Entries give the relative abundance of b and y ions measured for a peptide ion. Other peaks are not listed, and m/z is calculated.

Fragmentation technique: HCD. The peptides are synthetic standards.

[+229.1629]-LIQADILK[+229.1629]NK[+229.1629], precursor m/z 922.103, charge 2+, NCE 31
[343.254, 919] [b1] [376.276, 290] [y1] [456.338, 759] [b2] [490.319, 370] [y2] [537.376, 589] [y5^2+] [584.397, 549] [b3] [594.889, 100] [y6^2+] [630.408, 60] [y7^2+] [655.434, 300] [b4] [677.447, 170] [b8^2+]
[694.437, 160] [y8^2+] [734.469, 240] [b9^2+] [750.979, 380] [y9^2+] [770.461, 999] [b5] [847.577, 460] [y3] [883.545, 360] [b6] [960.661, 460] [y4] [996.629, 290] [b7] [1073.745, 899] [y5] [1188.772, 430] [y6]
[1259.809, 549] [y7] [1353.887, 230] [b8] [1387.867, 609] [y8] [1467.930, 150] [b9] [1500.951, 470] [y9]

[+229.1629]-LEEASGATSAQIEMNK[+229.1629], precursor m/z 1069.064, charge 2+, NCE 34
[343.254, 729] [b1] [376.276, 739] [y1] [472.297, 829] [b2] [490.319, 719] [y2] [601.339, 999] [b3] [621.359, 819] [y3] [672.377, 669] [b4] [733.380, 30] [y12^2+] [750.402, 699] [y4] [759.409, 460] [b5]
[816.430, 350] [b6] [863.486, 360] [y5] [887.467, 500] [b7] [988.515, 300] [b8] [991.544, 290] [y6] [1062.582, 240] [y7] [1075.547, 200] [b9] [1146.584, 210] [b10] [1149.614, 280] [y8] [1250.661, 260] [y9]
[1274.643, 350] [b11] [1321.698, 110] [y10] [1378.720, 210] [y11] [1387.727, 180] [b12] [1465.752, 240] [y12] [1516.769, 170] [b13] [1536.789, 150] [y13] [1647.810, 70] [b14] [1665.832, 80] [y14] [1761.853, 40] [b15]
[1794.874, 60] [y15]

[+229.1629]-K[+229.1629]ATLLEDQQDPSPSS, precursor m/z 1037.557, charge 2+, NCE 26
[193.082, 10] [y2] [290.135, 509] [y3] [377.167, 50] [y4] [474.219, 340] [y5] [587.428, 40] [b1] [589.246, 90] [y6] [615.379, 150] [b7^2+] [658.465, 20] [b2] [679.408, 50] [b8^2+] [717.305, 20] [y7]
[743.438, 100] [b9^2+] [759.513, 20] [b3] [800.951, 999] [b10^2+] [845.364, 30] [y8] [849.477, 50] [b11^2+] [872.597, 40] [b4] [892.993, 280] [b12^2+] [985.036, 70] [b14^2+] [985.681, 20] [b5] [1114.724, 40] [b6]
[1229.751, 80] [b7] [1357.809, 30] [b8] [1485.868, 40] [b9] [1600.895, 90] [b10]

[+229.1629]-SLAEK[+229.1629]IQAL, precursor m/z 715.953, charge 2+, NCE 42
[132.102, 80] [y1] [203.139, 30] [y2] [317.202, 999] [b1] [331.198, 30] [y3] [430.286, 649] [b2] [494.316, 929] [b5^2+] [501.323, 599] [b3] [550.858, 420] [b6^2+] [614.887, 559] [b7^2+] [630.366, 759] [b4]
[650.405, 110] [b8^2+] [801.540, 170] [y5] [930.582, 80] [y6] [987.624, 30] [b5] [1001.619, 90] [y7] [1100.708, 20] [b6] [1114.703, 70] [y8]

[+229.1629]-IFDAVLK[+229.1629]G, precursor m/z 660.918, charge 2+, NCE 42
[343.254, 939] [b1] [433.297, 649] [y2] [490.323, 220] [b2] [546.381, 539] [y3] [605.350, 999] [b3] [645.450, 140] [y4] [676.387, 629] [b4] [716.487, 350] [y5] [775.455, 370] [b5] [831.514, 90] [y6]
[888.539, 120] [b6] [978.582, 130] [y7]

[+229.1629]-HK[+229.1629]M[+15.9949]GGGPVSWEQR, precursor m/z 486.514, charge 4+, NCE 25
[175.119, 43] [y1] [303.178, 109] [y2] [309.653, 65] [y4^2+] [329.193, 22] [b5^3+] [348.200, 315] [b6^3+] [353.169, 65] [y5^2+] [362.747, 11] [b2^2+] [380.551, 87] [b7^3+] [413.574, 43] [b8^3+] [432.220, 239] [y3]
[442.585, 119] [b9^3+] [451.230, 43] [y7^2+] [493.286, 33] [b5^2+] [521.797, 999] [b6^2+] [570.323, 11] [b7^2+] [618.299, 239] [y4] [619.858, 337] [b8^2+] [663.374, 217] [b9^2+] [705.331, 565] [y5] [756.413, 22] [b10^2+]
[804.400, 54] [y6] [901.453, 11] [y7]

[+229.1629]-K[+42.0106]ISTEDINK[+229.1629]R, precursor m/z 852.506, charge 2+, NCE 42
[175.119, 270] [y1] [400.276, 999] [b1] [513.360, 210] [b2] [532.377, 60] [y2] [600.392, 160] [b3] [646.420, 60] [y3] [759.504, 380] [y4] [830.482, 40] [b5] [874.531, 80] [y5] [945.509, 230] [b6]
[1058.593, 50] [b7] [1104.621, 50] [y7] [1172.636, 40] [b8] [1191.653, 120] [y8] [1304.737, 90] [y9]